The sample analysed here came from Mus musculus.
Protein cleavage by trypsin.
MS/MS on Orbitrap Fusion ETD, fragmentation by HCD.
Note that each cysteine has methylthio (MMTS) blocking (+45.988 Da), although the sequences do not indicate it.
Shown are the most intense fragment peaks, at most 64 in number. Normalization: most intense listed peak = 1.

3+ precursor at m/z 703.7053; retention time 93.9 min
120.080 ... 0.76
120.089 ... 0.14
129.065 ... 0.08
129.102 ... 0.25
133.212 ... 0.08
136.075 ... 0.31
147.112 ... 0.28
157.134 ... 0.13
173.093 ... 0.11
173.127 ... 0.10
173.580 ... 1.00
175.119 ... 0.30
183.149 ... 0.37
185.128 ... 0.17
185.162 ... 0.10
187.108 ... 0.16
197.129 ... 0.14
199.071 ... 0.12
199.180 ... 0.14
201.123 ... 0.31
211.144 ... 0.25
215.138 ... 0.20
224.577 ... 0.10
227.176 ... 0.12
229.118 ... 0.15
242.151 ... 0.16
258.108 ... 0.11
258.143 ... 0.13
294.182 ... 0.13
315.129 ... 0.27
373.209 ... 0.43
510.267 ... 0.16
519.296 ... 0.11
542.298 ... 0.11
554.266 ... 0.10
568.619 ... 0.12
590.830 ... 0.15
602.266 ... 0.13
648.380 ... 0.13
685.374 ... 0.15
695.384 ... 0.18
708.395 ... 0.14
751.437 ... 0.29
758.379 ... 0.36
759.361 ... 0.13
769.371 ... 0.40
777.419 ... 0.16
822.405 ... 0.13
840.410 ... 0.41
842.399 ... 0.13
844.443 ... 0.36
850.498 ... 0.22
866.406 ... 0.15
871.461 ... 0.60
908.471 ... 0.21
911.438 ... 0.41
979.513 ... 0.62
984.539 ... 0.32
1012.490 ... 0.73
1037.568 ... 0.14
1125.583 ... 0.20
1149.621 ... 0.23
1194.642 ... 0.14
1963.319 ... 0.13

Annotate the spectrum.
1012.490	y9
871.461	b8
373.209	y3
911.438	y8
840.410	y7
769.371	y6
183.149	a2
984.539	b9
147.112	y1
211.144	b2
129.102	y1-H2O
908.471	b17-H2O(2+)
1125.583	y10
187.108	y3(2+)
510.267	y4
258.143	y2-H2O
822.405	y7-H2O
542.298	b5

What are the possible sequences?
{"LPLMSLTDLLTAAMQHPEK": "99%"}

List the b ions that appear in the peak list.
b2, b5, b8 and b9.